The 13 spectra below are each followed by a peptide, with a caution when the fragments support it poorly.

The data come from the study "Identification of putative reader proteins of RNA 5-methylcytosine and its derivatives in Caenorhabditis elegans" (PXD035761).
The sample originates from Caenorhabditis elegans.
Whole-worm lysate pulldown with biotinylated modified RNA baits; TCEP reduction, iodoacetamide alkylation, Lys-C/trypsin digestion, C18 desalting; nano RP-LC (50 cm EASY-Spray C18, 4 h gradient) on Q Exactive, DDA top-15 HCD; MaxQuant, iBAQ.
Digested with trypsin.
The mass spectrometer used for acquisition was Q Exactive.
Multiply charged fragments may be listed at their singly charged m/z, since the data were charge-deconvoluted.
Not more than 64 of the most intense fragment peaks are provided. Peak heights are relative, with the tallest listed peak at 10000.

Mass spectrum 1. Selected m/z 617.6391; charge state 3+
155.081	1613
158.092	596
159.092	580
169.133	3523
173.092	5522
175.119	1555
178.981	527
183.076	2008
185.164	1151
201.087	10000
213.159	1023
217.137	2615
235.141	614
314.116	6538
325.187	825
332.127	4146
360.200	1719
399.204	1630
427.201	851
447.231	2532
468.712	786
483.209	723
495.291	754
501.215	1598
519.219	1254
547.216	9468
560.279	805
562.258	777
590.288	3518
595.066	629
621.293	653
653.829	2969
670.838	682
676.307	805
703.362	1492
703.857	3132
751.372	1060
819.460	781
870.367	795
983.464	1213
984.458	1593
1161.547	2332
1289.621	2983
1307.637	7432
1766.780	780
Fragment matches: no ion series assigned
Assignment: unknown

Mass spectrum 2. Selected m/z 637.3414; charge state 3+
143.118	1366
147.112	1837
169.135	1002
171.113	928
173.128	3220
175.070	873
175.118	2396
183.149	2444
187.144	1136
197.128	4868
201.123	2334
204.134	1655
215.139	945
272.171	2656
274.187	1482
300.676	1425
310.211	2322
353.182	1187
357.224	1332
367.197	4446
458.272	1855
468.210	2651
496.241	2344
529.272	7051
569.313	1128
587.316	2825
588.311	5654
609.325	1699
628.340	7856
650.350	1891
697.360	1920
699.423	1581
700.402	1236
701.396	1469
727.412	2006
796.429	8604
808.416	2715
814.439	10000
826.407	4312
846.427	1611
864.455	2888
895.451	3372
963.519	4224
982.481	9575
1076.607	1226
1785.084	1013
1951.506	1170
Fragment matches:
b8: 814.439
y9: 982.481
b8-H2O: 796.429
b6: 628.340
b5: 529.272
y3: 367.197
y8: 895.451
internal SI-CO: 173.128
y7: 808.416
y4: 496.241
internal SI: 201.123
b7: 727.412
y1: 147.112
y5: 609.325
y2: 204.134
internal LG-CO: 143.118
b3: 357.224
internal LG: 171.113
internal SS: 175.070
Assignment: SRLGDVVSISSAQLEYGK picked at isotope +1
Est. probability: 0.99
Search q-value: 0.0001
Protein: Transitional endoplasmic reticulum ATPase homolog 2 (cdc-48.2, P54812)

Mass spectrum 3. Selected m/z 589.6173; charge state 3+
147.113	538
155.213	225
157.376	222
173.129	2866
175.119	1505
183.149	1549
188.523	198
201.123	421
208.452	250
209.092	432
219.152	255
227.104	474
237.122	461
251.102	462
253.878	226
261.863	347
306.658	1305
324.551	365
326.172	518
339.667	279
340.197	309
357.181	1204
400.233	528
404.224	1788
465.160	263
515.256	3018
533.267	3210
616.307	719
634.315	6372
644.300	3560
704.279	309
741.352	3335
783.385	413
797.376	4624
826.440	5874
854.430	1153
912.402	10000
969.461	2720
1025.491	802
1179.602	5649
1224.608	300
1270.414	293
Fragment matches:
y7: 912.402
y5: 634.315
a7: 826.440
y6: 797.376
b5: 644.300
b6: 741.352
y4: 533.267
b4: 515.256
b8: 969.461
y3: 404.224
y1: 175.119
b7: 854.430
y8: 1025.491
y5-H2O: 616.307
b3: 400.233
internal PLD: 326.172
internal EP: 227.104
internal EP-H2O: 209.092
Assignment: RKDDEPLDYTETQR picked at isotope +1
Est. probability: 0.99
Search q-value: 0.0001
Protein: DNA-directed RNA polymerase I subunit RPA2 homolog (rpoa-2, Q27493)

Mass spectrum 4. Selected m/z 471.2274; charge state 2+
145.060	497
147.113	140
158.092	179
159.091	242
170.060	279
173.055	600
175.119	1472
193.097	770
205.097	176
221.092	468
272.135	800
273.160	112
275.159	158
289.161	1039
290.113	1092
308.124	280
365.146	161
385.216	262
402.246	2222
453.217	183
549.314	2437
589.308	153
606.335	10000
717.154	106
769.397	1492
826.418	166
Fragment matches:
y6: 769.397
y1: 175.119
b2: 173.055
a2: 145.060
y1-NH3: 158.092
y7: 826.418
Assignment: DGINGFYR
Est. probability: 0.55

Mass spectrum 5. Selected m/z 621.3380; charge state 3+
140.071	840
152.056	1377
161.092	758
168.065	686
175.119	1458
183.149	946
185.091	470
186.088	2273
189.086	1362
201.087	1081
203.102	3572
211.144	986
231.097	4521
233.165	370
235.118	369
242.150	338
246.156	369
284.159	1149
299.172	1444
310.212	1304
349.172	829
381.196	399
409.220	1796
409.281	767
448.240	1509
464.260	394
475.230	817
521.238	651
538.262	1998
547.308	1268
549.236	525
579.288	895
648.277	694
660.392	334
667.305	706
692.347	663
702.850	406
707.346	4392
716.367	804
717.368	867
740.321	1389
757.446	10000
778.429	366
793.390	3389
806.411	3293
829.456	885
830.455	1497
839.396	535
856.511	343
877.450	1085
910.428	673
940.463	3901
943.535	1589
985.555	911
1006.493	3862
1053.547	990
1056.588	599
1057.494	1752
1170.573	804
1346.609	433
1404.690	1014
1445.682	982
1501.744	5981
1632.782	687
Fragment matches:
y7: 757.446
b6: 707.346
b9: 1006.493
b7: 806.411
y4: 448.240
internal QVA: 299.172
internal VPL: 310.212
y5: 547.308
b8: 877.450
y9: 985.555
b5: 579.288
y3: 349.172
internal VPLV: 409.281
y10: 1056.588
b4: 464.260
y8: 856.511
y6: 660.392
Assignment: GH[Carbamidomethyl]VIDQVAEVPLVVSDK
Est. probability: 0.55
Other candidates: [Carbamidomethyl]-GHVIDQVAEVPLVVSDK 0.15

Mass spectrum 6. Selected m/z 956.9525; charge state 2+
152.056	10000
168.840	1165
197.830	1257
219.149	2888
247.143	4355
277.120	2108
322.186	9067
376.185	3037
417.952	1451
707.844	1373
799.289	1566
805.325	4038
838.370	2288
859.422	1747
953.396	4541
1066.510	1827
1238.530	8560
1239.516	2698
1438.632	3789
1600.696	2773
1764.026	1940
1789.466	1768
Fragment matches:
y2: 322.186
y11: 1238.530
y8: 953.396
b2: 247.143
y13: 1438.632
b3: 376.185
a2: 219.149
y7: 838.370
Assignment: VFEVSLGDLN[Deamidated]NSEADFR
Est. probability: 0.85
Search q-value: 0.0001
Protein: Small ribosomal subunit protein eS1 (rps-3A, P48154)

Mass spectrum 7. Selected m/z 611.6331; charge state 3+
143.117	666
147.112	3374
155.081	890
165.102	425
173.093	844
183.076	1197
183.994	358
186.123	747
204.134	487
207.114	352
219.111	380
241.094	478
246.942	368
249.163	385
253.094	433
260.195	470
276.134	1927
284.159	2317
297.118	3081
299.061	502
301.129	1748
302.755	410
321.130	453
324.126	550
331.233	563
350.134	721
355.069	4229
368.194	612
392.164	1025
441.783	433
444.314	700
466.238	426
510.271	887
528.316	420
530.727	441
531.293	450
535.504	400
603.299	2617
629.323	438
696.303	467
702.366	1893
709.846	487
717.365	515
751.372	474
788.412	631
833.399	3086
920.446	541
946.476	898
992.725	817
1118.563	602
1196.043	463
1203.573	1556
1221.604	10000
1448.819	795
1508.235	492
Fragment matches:
y1: 147.112
b3-H2O: 297.118
b2-H2O: 183.076
y9: 946.476
a2: 173.093
y4: 444.314
y7: 788.412
y11: 1118.563
y3: 331.233
y13 2+: 709.846
y2: 260.195
b6-H2O: 696.303
Assignment: EANVYHATGTDNDLAIK picked at isotope +1
Est. probability: 0.99
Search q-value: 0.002
Protein: Serine/threonine-protein kinase RIO1 (riok-1, O44959)

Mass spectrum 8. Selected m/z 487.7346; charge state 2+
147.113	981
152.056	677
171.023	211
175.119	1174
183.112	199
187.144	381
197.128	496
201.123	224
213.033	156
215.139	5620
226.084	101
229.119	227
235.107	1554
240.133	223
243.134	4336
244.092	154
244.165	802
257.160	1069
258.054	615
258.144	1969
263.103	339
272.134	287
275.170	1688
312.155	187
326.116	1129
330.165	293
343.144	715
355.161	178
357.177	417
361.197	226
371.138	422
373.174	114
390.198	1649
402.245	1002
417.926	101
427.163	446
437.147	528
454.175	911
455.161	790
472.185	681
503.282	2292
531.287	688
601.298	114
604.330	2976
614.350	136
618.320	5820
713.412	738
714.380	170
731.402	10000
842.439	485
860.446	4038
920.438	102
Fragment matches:
y5: 604.330
y4: 503.282
y2-NH3: 258.144
y2: 275.170
y3: 390.198
y2-H2O: 257.160
y1: 147.113
b4-H2O: 454.175
b4-NH3: 455.161
a3: 343.144
b4: 472.185
b2: 258.054
b3: 371.138
internal LDQ: 357.177
internal TLD: 330.165
internal N[Ammonia-loss]LT: 312.155
y3-NH3: 373.174
Assignment: C[Carbamidomethyl]N[Ammonia-loss]LTLDQK
Est. probability: 0.75

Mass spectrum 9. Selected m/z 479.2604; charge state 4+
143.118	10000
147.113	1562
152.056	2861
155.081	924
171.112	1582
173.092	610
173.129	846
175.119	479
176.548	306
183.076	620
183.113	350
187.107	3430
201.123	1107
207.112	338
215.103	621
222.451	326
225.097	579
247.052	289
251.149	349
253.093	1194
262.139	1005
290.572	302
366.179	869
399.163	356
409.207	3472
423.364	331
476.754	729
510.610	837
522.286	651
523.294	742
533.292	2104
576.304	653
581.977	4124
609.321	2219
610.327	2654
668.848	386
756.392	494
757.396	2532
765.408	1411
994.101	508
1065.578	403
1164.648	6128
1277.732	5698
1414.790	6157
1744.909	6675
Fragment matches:
a2: 143.118
y11: 1414.790
y9: 1164.648
y10: 1277.732
y14 3+: 581.977
internal DV-CO: 187.107
y8 2+: 533.292
b2: 171.112
y12 2+: 765.408
internal DH: 253.093
internal DHL: 366.179
y12 3+: 510.610
y7 2+: 476.754
internal DV: 215.103
internal DH-CO: 225.097
y1: 175.119
y8: 1065.578
internal HL: 251.149
Assignment: GLDVDHLVIEH[Carbamidomethyl]INVQR
Est. probability: 0.70
Other candidates: GLDVDHLVIE[Carbamidomethyl]HINVQR 0.05

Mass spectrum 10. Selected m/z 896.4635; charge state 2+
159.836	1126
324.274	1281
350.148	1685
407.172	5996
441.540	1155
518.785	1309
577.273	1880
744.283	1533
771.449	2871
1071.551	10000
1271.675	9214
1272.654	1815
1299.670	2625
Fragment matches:
y10: 1071.551
y12: 1271.675
b3: 407.172
y7: 771.449
b2: 350.148
Assignment: YWGISLGQDLANVQAR picked at isotope +1
Est. probability: 0.90
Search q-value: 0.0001
Protein: Piwi-like protein 1 (prg-1, P90786)

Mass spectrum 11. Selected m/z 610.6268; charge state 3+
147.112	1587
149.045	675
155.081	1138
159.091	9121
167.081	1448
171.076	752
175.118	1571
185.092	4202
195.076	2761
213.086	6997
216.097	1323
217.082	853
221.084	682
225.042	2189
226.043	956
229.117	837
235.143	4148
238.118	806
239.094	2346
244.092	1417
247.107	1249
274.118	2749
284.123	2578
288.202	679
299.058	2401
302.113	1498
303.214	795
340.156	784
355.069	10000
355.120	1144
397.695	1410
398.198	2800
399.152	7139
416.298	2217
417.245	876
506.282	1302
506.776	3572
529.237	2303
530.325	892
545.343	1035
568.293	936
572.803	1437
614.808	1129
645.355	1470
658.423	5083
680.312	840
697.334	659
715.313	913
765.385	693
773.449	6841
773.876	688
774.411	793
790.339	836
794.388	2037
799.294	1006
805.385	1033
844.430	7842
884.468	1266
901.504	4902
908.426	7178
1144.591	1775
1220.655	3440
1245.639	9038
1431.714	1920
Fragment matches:
y8-CH4SO: 844.430
y8: 908.426
a2: 235.143
y6 2+ iso1: 398.198
y6: 794.388
y1: 175.118
y6 2+: 397.695
y4: 568.293
y5-NH3: 680.312
b7-NH3: 790.339
y5: 697.334
Assignment: VYTSNNQLGGPEVM[Oxidation]FR picked at isotope +2
Est. probability: 0.50
Other candidates: VYTSNN[Deamidated]QLGGPEVM[Oxidation]FR picked at isotope +1 0.10; VYTSN[Deamidated]NQLGGPEVM[Oxidation]FR picked at isotope +1 0.05

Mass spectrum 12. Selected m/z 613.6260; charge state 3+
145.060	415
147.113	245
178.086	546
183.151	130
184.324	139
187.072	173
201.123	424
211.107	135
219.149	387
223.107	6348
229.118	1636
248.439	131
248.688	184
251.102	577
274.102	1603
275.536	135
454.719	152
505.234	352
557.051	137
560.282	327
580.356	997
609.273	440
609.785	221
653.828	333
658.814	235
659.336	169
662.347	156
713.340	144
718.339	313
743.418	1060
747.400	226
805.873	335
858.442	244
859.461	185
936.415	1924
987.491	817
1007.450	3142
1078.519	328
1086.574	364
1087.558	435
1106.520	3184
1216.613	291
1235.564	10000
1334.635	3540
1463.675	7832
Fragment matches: no ion series assigned
Assignment: no reliable match

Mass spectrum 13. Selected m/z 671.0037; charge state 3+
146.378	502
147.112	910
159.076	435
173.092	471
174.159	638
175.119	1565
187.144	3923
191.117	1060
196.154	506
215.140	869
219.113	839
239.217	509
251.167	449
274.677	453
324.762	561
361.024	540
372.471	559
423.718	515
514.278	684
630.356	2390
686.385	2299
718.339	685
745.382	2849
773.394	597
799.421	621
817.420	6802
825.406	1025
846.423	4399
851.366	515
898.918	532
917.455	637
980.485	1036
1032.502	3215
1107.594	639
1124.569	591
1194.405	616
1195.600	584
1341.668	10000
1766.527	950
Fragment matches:
b7: 817.420
y7: 846.423
y6: 745.382
y5: 630.356
b6: 686.385
y1: 175.119
b8: 980.485
y7 2+: 423.718
internal AT: 173.092
Assignment: TRIVDTMYNATN[Deamidated]NELVR
Est. probability: 0.98
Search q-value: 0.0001
Protein: Small ribosomal subunit protein eS8 (rps-8, P48156)